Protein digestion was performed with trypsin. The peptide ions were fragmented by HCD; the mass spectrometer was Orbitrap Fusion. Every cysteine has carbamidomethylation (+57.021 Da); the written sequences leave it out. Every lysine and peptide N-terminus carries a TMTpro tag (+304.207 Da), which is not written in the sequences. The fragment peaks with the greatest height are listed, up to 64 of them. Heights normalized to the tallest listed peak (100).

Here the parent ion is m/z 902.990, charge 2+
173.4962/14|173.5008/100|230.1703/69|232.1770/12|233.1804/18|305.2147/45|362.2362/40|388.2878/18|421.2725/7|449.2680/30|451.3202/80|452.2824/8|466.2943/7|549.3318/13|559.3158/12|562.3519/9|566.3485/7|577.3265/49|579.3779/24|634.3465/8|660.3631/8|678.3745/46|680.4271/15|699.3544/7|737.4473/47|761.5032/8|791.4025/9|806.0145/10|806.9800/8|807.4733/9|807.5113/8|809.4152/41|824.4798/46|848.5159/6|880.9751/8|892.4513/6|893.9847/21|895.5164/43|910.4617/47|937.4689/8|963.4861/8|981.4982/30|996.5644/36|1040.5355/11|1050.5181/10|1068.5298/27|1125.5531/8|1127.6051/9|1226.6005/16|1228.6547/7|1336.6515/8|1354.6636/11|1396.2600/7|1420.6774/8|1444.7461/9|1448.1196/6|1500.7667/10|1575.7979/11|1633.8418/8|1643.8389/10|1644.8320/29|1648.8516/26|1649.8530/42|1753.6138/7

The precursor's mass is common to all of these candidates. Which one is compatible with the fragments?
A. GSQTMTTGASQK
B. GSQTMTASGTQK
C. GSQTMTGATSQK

B, namely GSQTMTASGTQK. Ion matches (b and y): 16 for A, 20 for B and 14 for C.

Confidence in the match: 0.99
Peaks accounted for: 305.21 [intact tag], 362.24 [b1], 421.27 [a2], 449.27 [b2], 451.32 [y1], 549.33 [a3], 559.32 [b3-H2O], 562.35 [y2-NH3], 577.33 [b3], 579.38 [y2], 660.36 [b4-H2O], 678.37 [b4], 680.43 [y3], 737.45 [y4], 791.40 [b5-H2O], 809.42 [b5], 824.48 [y5], 892.45 [b6-H2O], 893.98 [precursor-H2O^2], 895.52 [y6], 910.46 [b6], 963.49 [b7-H2O], 981.50 [b7], 996.56 [y7], 1040.54 [a8], 1050.52 [b8-H2O], 1068.53 [b8], 1125.55 [b9], 1127.61 [y8], 1226.60 [b10], 1228.65 [y9], 1336.65 [b11-H2O], 1354.66 [b11]